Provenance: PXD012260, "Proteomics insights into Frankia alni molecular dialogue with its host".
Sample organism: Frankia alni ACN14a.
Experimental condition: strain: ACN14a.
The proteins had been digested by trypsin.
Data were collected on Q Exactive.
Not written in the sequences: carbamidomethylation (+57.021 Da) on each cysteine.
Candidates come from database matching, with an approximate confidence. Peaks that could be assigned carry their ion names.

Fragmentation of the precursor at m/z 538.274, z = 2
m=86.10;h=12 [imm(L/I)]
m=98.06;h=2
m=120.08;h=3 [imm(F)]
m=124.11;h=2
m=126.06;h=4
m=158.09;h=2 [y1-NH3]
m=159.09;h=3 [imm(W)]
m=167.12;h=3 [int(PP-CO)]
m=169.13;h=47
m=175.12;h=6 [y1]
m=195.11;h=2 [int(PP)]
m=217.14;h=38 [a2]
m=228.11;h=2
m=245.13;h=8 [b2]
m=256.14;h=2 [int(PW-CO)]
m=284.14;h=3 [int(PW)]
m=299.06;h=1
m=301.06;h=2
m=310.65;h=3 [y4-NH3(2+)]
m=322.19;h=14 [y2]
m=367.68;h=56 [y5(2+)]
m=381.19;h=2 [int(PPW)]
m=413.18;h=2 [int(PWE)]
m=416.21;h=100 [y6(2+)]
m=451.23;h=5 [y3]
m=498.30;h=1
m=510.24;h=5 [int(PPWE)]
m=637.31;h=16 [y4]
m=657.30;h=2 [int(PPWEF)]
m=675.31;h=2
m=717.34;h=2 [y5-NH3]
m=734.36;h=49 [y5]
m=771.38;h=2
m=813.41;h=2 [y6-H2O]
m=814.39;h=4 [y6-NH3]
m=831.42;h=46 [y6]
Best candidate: LMPPWEFR
Chance of being right: 99%
Modifications: none; Molecular formula: C52H74N12O11S; Explained intensity: 86%; Bond coverage: 6 of 7; From protein: Cytochrome bc1 complex cytochrome b subunit (qcrB, Q0RFJ4); Protein positions: 320-327; Neutral mass: 1074.533 Da